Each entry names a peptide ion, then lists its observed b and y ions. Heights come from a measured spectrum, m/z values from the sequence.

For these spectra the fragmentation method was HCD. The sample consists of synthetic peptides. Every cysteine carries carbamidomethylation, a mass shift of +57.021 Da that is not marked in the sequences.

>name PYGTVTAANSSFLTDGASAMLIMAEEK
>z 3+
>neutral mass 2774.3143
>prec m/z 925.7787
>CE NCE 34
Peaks
147.11=842 [y1],
261.12=297 [b2],
276.16=447 [y2],
318.14=277 [b3],
405.20=271 [y3],
419.19=257 [b4],
476.24=816 [y4],
518.26=322 [b5],
518.26=322 [y9^2+],
607.28=1000 [y5],
619.31=335 [b6],
690.35=251 [b7],
720.36=572 [y6],
761.38=368 [b8],
833.44=509 [y7],
875.43=196 [b9],
962.46=147 [b10],
964.48=719 [y8],
1035.52=535 [y9],
1049.49=212 [b11],
1122.55=822 [y10],
1193.59=303 [y11],
1196.56=315 [b12],
1250.61=452 [y12],
1309.64=184 [b13],
1365.64=403 [y13],
1466.69=413 [y14],
1579.77=142 [y15]

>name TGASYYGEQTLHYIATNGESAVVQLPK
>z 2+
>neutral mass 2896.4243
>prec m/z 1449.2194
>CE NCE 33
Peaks
147.11=148 [y1],
159.08=107 [b2],
230.11=83 [b3],
244.17=1000 [y2],
357.25=349 [y3],
485.31=148 [y4],
584.38=229 [y5],
643.27=58 [b6],
829.34=74 [b8],
957.39=76 [b9],
1108.00=94 [b21^2+],
1141.62=102 [y11],
1171.53=76 [b11],
1242.67=63 [y12],
1308.59=310 [b12],
1313.71=150 [y13],
1426.79=128 [y14],
1471.65=314 [b13],
1584.73=307 [b14],
1589.85=104 [y15],
1655.77=138 [b15],
1726.91=163 [y16]

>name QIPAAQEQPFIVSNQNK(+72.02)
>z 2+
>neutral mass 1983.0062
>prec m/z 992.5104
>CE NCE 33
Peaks
242.15=545 [b2],
339.20=1000 [b3],
410.24=596 [b4],
481.28=380 [b5],
609.34=410 [b6],
874.46=318 [y7]

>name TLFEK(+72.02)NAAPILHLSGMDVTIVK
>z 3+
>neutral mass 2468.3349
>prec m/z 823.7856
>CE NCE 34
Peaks
147.11=345 [y1],
215.14=1000 [b2],
246.18=425 [y2],
359.27=160 [y3],
362.21=233 [b3],
460.31=212 [y4],
491.25=98 [b4],
559.38=146 [y5],
600.33=186 [y11^2+],
656.87=61 [y12^2+],
674.41=76 [y6],
761.94=479 [y14^2+],
797.46=319 [y15^2+],
832.97=91 [y16^2+],
862.47=166 [y8],
890.00=220 [y17^2+],
947.48=135 [b8],
949.50=574 [y9],
990.05=129 [y18^2+],
1054.57=72 [y19^2+],
1062.59=458 [y10],
1199.65=535 [y11],
1312.73=167 [y12],
1425.81=67 [y13],
1522.87=379 [y14],
1593.90=62 [y15],
1664.94=61 [y16]

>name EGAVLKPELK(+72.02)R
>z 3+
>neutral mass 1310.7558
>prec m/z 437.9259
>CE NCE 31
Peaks
175.12=146 [y1],
187.07=64 [b2],
258.11=15 [b3],
357.18=27 [b4],
357.71=274 [y5^2+],
375.24=63 [y2],
421.76=298 [y6^2+],
470.26=2 [b5],
478.30=199 [y7^2+],
488.32=73 [y3],
527.83=78 [y8^2+],
563.35=41 [y9^2+],
569.33=9 [b10^2+],
591.86=61 [y10^2+],
617.36=91 [y4],
714.41=1000 [y5],
842.51=48 [y6],
937.54=2 [b9]

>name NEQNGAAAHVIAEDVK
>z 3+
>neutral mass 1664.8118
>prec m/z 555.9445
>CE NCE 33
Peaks
147.11=664 [y1],
244.09=355 [b2],
246.18=1000 [y2],
361.21=129 [y3],
372.15=154 [b3],
455.75=123 [y8^2+],
486.19=29 [b4],
491.27=73 [y9^2+],
526.79=232 [y10^2+],
561.29=274 [y5],
590.82=288 [y12^2+],
647.84=319 [y13^2+],
674.37=401 [y6],
773.44=296 [y7],
910.50=320 [y8],
981.54=192 [y9],
1052.57=205 [y10],
1180.63=98 [y12]

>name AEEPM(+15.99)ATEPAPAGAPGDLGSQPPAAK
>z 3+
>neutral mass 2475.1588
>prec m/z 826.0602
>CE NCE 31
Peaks
147.11=187 [y1],
201.09=207 [b2],
218.15=14 [y2],
242.15=24 [y5^2+],
289.19=43 [y3],
330.13=42 [b3],
386.24=114 [y4],
483.29=1000 [y5],
569.30=673 [y12^2+],
574.22=77 [b5],
604.82=14 [y13^2+],
698.38=28 [y7],
717.37=230 [y16^2+],
746.30=24 [b7],
752.89=61 [y17^2+],
755.40=337 [y8],
868.49=205 [y9],
875.35=239 [b8],
972.40=32 [b9],
983.52=50 [y10],
1040.54=54 [y11],
1043.44=291 [b10],
1137.59=640 [y12],
1208.63=7 [y13],
1265.65=14 [y14],
1268.55=86 [b13],
1336.69=7 [y15],
1339.58=88 [b14]